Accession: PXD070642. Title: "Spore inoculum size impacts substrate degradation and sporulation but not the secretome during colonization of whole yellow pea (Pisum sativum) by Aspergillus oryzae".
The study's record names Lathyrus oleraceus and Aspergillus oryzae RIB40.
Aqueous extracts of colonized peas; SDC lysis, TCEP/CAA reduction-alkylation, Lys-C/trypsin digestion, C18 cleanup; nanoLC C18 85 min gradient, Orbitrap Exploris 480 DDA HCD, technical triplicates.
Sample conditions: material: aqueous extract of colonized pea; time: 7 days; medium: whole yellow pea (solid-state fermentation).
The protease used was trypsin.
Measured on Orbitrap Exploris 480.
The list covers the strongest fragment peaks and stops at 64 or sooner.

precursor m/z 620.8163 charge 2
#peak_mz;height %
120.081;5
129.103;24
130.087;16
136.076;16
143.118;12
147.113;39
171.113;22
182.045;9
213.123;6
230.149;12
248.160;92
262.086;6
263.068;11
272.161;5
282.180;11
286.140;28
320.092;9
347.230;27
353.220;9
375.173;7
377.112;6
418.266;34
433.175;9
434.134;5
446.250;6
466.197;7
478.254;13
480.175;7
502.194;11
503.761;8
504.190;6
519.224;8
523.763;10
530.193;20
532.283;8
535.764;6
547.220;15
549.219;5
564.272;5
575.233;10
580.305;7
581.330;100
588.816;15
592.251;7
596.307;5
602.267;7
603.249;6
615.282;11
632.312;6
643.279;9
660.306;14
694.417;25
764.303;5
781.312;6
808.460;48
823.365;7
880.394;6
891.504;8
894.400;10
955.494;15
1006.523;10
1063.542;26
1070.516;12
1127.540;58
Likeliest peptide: LGDM[+15.9949]NIYAVTK [almost certain]
Chemical formula: C54H89N13O18S; Intensity explained: 83%; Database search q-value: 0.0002; From protein: DNA, SC113 (AO090120000454, Q2U5Y7); Location: 68-78; Order taken from the database: none
Interpreted peaks:
y1 147.113
y2 248.160
y3 347.230
y4 418.266
y5 581.330
y6 694.417
y7 808.460
y8 955.494
y8²⁺ 478.254
y9 1070.516
y9²⁺ 535.764
y10 1127.540
y10²⁺ 564.272
b2 171.113
b3 286.140
b4 433.175
b5 547.220
b6 660.306
b7 823.365
b8 894.400
y1-H2O 129.103
y1-NH3 130.087
y2-H2O 230.149
y8-CH4SO²⁺ 446.250
y9-CH4SO 1006.523
y9-CH4SO²⁺ 503.761
y10-CH4SO 1063.542
b5-NH3 530.193
b6-CH4SO 596.307
b6-NH3 643.279
a2 143.118
a5 519.224
a6 632.312
precursor-CH4SO²⁺ 588.816
internal M[+15.9949]N 262.086
internal DM[+15.9949] 263.068
internal AVT 272.161
internal GDM[+15.9949] 320.092
internal M[+15.9949]NI 375.173
internal DM[+15.9949]N 377.112
internal GDM[+15.9949]N 434.134
Y immonium 136.076